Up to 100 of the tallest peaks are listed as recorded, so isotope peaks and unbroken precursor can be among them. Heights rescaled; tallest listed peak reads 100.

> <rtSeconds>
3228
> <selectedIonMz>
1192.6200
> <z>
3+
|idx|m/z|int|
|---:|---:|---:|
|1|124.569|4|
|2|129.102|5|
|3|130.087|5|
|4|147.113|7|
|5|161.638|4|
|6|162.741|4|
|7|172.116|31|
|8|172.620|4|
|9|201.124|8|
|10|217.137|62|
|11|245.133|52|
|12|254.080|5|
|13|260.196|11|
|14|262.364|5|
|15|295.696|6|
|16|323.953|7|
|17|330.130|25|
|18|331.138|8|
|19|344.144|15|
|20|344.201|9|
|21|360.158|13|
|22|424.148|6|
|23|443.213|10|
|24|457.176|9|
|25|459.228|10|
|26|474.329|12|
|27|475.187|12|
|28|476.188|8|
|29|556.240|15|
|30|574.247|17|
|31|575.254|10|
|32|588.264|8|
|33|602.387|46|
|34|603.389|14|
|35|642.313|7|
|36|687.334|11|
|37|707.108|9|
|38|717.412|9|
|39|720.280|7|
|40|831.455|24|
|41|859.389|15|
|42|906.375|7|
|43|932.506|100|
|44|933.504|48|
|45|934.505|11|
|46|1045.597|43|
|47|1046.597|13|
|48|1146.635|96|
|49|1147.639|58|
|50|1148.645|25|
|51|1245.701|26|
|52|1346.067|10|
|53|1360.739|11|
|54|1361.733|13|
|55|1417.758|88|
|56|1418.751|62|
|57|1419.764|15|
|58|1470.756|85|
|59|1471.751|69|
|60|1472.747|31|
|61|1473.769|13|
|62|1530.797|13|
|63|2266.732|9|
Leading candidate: DAIRTSLGPKGMDKM(ox)IQDGKGDVTITNDGATILK
Estimated confidence: more likely than not
Runners-up: DAIRTSLGPKGM(ox)DKMIQDGKGDVTITNDGATILK [less likely]
Positional isomers that this scan does not fully resolve.
Source protein: T-complex protein 1 subunit delta (CCT4, P50991)
Residues: 46-79
Taxon: Homo sapiens
Neutral mass: 3574.838 Da
Assignments for the first candidate:
129.102: y1-H2O
130.087: y1-NH3
147.113: y1
201.124: SL internal
260.196: y2
474.329: y4
602.387: y6
603.389: y6 iso1
717.412: y7
831.455: y8
932.506: y9
933.504: y9 iso1
934.505: y9 iso2
1045.597: y10
1046.597: y10 iso1
1146.635: y11
1147.639: y11 iso1
1148.645: y11 iso2
1245.701: y12
1360.739: y13
1361.733: y13 iso1
1417.758: y14
1418.751: y14 iso1
1419.764: y14 iso2
1470.756: b14
1471.751: b14 iso1
1472.747: b14 iso2

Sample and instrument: The origin of the sample is Homo sapiens. The fragments were produced by HCD.